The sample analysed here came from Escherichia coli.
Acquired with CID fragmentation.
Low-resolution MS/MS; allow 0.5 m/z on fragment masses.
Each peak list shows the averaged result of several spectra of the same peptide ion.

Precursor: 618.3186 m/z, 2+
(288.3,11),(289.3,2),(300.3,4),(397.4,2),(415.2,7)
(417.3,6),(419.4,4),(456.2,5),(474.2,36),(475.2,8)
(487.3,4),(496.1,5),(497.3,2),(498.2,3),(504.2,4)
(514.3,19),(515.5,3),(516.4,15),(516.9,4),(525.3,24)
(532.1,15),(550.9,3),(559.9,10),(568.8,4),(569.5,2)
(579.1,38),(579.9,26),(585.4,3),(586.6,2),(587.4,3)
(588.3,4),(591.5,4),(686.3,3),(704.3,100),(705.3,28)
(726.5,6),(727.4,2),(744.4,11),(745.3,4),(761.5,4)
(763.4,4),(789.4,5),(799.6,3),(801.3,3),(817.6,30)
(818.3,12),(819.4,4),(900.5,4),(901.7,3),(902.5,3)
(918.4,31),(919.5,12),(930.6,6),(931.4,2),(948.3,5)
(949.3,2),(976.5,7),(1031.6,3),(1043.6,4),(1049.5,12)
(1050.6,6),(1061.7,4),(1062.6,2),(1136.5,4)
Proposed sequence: VSMTLTEGEIR - 99%
Mods: none
Chemical formula: C51H90N14O19S
Monoisotopic mass: 1234.6227 Da
Intensity explained: 67%
Backbone bonds with an ion: 8 of 10
Protein: Putrescine export system ATP-binding protein SapD (sapD, P0AAH4)
Protein's organism: Escherichia coli
Order not shown by the fragments: T6-E7, I10-R11
Labelled peaks:
288.3	y2+
417.3	y3+
456.2	y4-H2O+
474.2	y4+
475.2	y4+ isotope
514.3	b5-H2O+
516.4	y9-H2O++
525.3	y9++
532.1	b5+
559.9	y10-H2O++
585.4	y5-H2O+
686.3	y6-H2O+
704.3	y6+
705.3	y6+ isotope
744.4	b7-H2O+
745.3	b7-H2O+ isotope
801.3	b8-H2O+
817.6	y7+
900.5	y8-H2O+
918.4	y8+
919.5	y8+ isotope
948.3	b9+
949.3	b9+ isotope
1031.6	y9-H2O+
1043.6	b10-H2O+
1049.5	y9+
1050.6	y9+ isotope
1136.5	y10+